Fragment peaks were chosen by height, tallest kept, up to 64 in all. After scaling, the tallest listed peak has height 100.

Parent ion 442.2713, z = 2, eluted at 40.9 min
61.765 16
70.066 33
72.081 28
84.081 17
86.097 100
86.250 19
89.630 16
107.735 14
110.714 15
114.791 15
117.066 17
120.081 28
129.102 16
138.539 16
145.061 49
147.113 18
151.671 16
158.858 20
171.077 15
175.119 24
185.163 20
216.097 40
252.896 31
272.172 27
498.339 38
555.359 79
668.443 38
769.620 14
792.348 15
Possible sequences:
* SGALGPLIR (high)
Monoisotopic mass: 882.5287 Da
Precursor mass error: -0.7 ppm
Species: Aspergillus brasiliensis
Interpreted peaks: [(175.12, "y1"), (498.34, "y4"), (555.36, "y5"), (668.44, "y6"), (145.06, "b2"), (216.10, "b3"), (117.07, "a2"), (70.07, "immonium P"), (86.10, "immonium L/I")]

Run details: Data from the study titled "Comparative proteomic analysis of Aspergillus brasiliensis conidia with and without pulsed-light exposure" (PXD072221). Sample species: Aspergillus brasiliensis CBS 101740. Shotgun proteomics compared Aspergillus brasiliensis conidia exposed to a high-fluence pulsed-light treatment (xenon lamp) with untreated conidia, to assess molecular alterations such as oxidative damage. Four biological replicates per condition, label-free. Sample details: strain: CBS 101740; material: conidia; treatment: pulsed light; dose: 1.24 J/cm2. Proteolytic enzyme: trypsin. Instrument for these spectra: Q Exactive HF.